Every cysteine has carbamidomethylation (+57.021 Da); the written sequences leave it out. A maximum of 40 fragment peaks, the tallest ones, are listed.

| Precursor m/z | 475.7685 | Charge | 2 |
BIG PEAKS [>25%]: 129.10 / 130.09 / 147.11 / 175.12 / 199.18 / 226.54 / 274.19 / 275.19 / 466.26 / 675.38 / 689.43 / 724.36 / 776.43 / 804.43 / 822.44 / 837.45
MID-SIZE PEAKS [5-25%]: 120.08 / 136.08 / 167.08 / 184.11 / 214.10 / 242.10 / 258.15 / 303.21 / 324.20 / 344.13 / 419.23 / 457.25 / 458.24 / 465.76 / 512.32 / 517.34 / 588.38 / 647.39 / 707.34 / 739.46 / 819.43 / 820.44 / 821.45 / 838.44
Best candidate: IIREYEK - 0.99
Calculated monoisotopic mass: 949.5233 Da
Mass error: -0.9 ppm
Explained intensity: 53%
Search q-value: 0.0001
Observed mass: 949.522 Da
Matched peaks: y1-H2O 129.10; y1-NH3 130.09; imm(Y) 136.08; y1 147.11; a2 199.18; y2-H2O 258.15; y6²⁺ 419.23; b4 512.32; a5 647.39; b5 675.38; y5-NH3 707.34; y5 724.36; a6 776.43; b6 804.43; y6-H2O 819.43; y6 837.45

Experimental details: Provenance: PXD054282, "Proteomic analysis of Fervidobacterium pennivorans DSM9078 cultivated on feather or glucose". The sample comes from Fervidobacterium pennivorans DSM 9078. Enzyme: trypsin. The peptides were measured on Orbitrap Exploris 480.